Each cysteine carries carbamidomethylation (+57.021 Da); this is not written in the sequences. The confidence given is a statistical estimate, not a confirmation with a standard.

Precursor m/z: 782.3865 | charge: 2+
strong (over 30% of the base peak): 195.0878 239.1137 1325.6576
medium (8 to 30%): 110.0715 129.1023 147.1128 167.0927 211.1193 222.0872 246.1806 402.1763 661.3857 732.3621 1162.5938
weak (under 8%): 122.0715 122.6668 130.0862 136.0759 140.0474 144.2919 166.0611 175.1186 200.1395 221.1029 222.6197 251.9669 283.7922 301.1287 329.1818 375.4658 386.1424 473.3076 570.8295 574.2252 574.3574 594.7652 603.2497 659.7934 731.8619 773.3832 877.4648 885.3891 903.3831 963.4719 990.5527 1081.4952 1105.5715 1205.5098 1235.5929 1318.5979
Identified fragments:
- y1 +K, 147.1128
- y2 +V, 246.1806
- y4 +NL, 473.3076
- y5 +T, 574.3574
- y6 +S, 661.3857
- y8 +TD, 877.4648
- y9 +L, 990.5527
- y10 +D, 1105.5715
- y11 +G, 1162.5938
- y12 +Y, 1325.6576
- y13^2 +H, 731.8619
- b2 +TH, 239.1137
- b3 +Y, 402.1763
- b5 +GD, 574.2252
- b8 +LTD, 903.3831
- b11 +STN, 1205.5098
- b11^2, 603.2497
- b12 +L, 1318.5979
- b12^2, 659.7934
- y1-H2O, 129.1023
- y1-NH3, 130.0862
- b2-H2O, 221.1029
- a2, 211.1193
- p-H2O^2, 773.3832
- int. HY, 301.1287
- int. TNL, 329.1818
- imm H, 110.0715
- imm Y, 136.0759
- y13^2 13C, 732.3621
Proposed peptides:
1. THYGDLTDSTNLVK	99%
Mods: none
Elemental formula: C67H106N18O25
Theoretical neutral mass: 1562.7577 Da
Mass error: +0.5 ppm
Matched intensity: 75%
Backbone bonds with an ion: 12 of 13
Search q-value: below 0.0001
Protein: GDP-mannose 4,6-dehydratase (NEMVEDRAFT_v1g248392, A7T0R9)
Position in protein: 68-81
Protein's organism: Nematostella vectensis
Stretches of unproven order: T7-D8

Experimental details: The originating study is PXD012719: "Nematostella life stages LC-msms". The sample was taken from Nematostella vectensis. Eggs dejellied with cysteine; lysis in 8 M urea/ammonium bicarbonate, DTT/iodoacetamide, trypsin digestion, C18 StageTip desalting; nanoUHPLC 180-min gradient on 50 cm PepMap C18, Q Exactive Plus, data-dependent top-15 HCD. The proteins underwent trypsin digestion. Precursor fragmentation: HCD.